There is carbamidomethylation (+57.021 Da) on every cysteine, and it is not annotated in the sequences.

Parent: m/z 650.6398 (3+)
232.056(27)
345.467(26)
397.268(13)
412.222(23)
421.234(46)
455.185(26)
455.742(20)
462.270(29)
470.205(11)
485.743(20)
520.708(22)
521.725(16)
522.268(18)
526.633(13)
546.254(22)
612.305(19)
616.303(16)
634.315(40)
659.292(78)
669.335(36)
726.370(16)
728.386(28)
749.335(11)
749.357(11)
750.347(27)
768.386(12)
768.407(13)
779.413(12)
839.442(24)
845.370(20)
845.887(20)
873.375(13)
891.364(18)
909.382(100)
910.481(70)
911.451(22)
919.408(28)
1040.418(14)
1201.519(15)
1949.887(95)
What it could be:
* IFAAHEVAAMCDPSMATK - 0.90
PTMs: only the fixed ones
Molecular formula: C83H132N22O26S3
Calculated monoisotopic mass: 1948.8845 Da
Mass error: +6.7 ppm
Matched intensity: 48%
Backbone bonds with an ion: 8 of 17
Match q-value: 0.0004
Protein: Acyl-coenzyme A oxidase (CHLRE_11g467350v5, A0A2K3D821)
Location: 99-116
Species: Chlamydomonas reinhardtii
Neutral mass: 1948.898 Da
Residues the ladder does not order: I1-F2, A3-E6, P13-K18
Peak annotations:
909.382,y(8)
1949.887,p
910.481,b(9)
634.315,y(6)
669.335,b(6)
455.185,y(8)^2
839.442,b(8)
520.708,y(9)^2
845.370,y(16)^2
455.742,b(9)^2
891.364,y(8)-H2O
616.303,y(6)-H2O
1040.418,y(9)
768.407,b(7)
749.357,y(7)

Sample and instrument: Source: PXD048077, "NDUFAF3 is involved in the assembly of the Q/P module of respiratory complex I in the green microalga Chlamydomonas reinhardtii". Sample species: Chlamydomonas reinhardtii. The sample: material: purified mitochondria; extract: immunoprecipitation eluate. Proteins were proteolysed with trypsin. Run on Q Exactive.